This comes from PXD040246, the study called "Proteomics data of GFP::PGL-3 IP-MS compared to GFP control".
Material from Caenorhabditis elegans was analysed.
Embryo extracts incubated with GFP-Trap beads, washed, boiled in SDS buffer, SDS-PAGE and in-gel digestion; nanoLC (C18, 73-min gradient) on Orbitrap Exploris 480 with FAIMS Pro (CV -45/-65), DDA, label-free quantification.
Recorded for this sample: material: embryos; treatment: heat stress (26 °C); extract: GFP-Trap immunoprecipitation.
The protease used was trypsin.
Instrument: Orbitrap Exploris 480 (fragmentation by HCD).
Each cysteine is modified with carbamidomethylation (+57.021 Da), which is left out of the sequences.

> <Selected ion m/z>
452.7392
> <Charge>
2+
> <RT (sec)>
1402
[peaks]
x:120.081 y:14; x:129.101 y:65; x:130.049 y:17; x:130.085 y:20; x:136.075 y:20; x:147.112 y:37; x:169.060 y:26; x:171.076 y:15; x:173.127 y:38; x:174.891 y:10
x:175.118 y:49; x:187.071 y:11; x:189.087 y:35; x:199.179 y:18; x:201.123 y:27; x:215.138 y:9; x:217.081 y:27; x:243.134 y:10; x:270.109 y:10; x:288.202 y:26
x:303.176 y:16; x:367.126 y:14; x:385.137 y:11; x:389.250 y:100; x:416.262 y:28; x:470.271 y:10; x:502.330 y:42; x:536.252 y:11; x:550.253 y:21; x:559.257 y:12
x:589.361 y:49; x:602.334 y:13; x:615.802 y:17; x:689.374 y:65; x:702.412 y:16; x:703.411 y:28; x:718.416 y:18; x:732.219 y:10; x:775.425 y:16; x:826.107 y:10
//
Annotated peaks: 175.118: y1, 288.202: y2, 389.250: y3, 502.330: y4, 589.361: y5, 718.416: y6, 775.425: y7, 187.071: b2, 169.060: b2-18, 385.137: b4-18
Peptide: EGESLTLR
How sure: almost certain, 99%
Competing matches: nothing close
Modifications: none
Monoisotopic mass: 903.4662 Da
Mass error: -2.6 ppm
Explained intensity: 35%
Bonds covered: 7 of 7
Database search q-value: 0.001
Order not fixed by the main ion series: none